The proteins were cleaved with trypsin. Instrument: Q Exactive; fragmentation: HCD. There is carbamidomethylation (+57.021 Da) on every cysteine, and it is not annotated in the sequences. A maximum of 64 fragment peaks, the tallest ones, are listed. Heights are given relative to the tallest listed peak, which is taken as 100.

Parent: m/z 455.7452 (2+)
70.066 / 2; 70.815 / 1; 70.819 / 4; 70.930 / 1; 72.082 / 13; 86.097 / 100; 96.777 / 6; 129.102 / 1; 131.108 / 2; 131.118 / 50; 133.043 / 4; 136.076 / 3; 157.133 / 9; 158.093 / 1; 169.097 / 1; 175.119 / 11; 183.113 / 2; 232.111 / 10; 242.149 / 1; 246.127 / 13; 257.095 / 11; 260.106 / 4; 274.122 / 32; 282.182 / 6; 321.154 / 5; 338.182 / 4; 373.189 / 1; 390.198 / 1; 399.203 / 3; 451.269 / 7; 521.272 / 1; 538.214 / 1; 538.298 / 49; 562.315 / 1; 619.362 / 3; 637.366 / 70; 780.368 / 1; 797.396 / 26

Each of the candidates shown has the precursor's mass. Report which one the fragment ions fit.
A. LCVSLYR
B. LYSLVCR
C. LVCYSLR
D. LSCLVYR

Best fit: A
Matching b and y ions: 9 for A, 3 for B, 5 for C and 4 for D.

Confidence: 99%
Interpreted peaks:
mz,ion
175.119,y1
338.182,y2
451.269,y3
538.298,y4
637.366,y5
797.396,y6
399.203,y6^2
274.122,b2
373.189,b3
158.093,y1-NH3
321.154,y2-NH3
521.272,y4-NH3
619.362,y5-H2O
780.368,y6-NH3
390.198,y6-H2O^2
246.127,a2
232.111,int. CV-CO
260.106,int. CV
72.082,immonium V
86.097,immonium L/I
133.043,immonium C(cam)
136.076,immonium Y